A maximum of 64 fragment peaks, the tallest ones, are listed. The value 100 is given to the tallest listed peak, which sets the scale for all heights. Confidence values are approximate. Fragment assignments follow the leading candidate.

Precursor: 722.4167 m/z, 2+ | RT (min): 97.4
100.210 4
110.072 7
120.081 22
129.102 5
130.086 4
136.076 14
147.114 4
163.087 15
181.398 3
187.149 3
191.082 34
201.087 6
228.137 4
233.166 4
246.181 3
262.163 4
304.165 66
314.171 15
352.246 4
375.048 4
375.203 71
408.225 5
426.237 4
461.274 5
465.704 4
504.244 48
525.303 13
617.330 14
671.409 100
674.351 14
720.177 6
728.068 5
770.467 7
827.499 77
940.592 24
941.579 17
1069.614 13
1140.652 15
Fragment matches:
147.11	y1
246.18	y2
461.27	y4
671.41	y6
770.47	y7
827.50	y8
940.59	y9
1069.61	y10
1140.65	y11
191.08	b1
304.17	b2
375.20	b3
504.24	b4
617.33	b5
674.35	b6
129.10	y1-H2O
130.09	y1-NH3
163.09	a1
201.09	internal-AE
314.17	internal-IAE
426.24	internal-PLSQ
525.30	internal-PLSQV
120.08	immonium F
Best hit: [+43.0058]-FIAELGVPLSQVK
Estimated probability: 0.99
Modified residues: carbamylation on the N-terminus; Elemental formula: C67H110N16O19; Error: +3.8 ppm; Share of listed intensity explained: 87%; Measured neutral mass: 1442.819 Da

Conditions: The sample analysed here came from Homo sapiens. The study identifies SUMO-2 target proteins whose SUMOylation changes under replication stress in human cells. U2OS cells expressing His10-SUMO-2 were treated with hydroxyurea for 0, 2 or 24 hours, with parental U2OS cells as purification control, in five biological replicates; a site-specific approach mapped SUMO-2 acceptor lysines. Conditions of this sample: strain: U2OS; treatment: hydroxyurea; time: 2 h; extract: His10-SUMO-2 conjugate purification (denaturing). The peptides result from digestion with trypsin. Fragmentation was done with HCD.